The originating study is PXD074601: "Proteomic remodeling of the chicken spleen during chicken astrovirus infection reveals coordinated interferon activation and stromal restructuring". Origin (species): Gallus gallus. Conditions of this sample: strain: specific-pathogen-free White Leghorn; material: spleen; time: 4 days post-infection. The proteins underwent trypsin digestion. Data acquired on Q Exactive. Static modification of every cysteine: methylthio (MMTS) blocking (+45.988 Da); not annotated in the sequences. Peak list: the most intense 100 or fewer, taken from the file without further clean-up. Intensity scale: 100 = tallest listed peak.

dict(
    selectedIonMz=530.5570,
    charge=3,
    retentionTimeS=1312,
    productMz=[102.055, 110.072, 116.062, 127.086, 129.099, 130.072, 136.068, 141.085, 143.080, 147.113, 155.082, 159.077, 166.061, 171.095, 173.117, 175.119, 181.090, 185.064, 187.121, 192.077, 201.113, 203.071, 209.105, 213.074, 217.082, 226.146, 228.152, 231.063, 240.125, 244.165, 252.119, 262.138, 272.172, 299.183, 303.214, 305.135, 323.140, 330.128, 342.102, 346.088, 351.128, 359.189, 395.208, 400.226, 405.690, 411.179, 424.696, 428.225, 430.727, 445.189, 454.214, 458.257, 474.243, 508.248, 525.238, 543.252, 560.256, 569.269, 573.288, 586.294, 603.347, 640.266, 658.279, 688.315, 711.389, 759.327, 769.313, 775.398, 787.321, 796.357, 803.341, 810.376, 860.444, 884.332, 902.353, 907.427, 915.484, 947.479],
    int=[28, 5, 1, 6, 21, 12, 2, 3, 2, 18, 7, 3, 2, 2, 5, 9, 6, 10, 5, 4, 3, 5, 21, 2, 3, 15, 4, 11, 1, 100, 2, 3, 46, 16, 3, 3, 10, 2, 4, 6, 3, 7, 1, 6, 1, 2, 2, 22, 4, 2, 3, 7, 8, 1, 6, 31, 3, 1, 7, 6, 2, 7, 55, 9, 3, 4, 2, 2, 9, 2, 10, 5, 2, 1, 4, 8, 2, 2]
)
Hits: {"RAAEDDEDDDVDPK": "almost certain"}
Mods: none
Chemical formula: C62H96N18O31
Calculated monoisotopic mass: 1588.6489 Da
Precursor mass error: +0.2 ppm
Intensity explained: 55%
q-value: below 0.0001
Protein's organism: Gallus gallus
Observed mass: 1588.649 Da
Marked peaks: imm. E = 102.06; internal AA = 143.08; y1 = 147.11; y3-H2O++ = 171.10; internal DD = 231.06; y2 = 244.17; b3 = 299.18; internal DDV = 330.13; internal DDD = 346.09; y3 = 359.19; b4 = 428.23; y4 = 458.26; b5-H2O = 525.24; b5 = 543.25; y5 = 573.29; b6-H2O = 640.27; b6 = 658.28; y6 = 688.32; a7 = 759.33; b7-H2O = 769.31; b7 = 787.32; y7 = 803.34; b8-H2O = 884.33; b8 = 902.35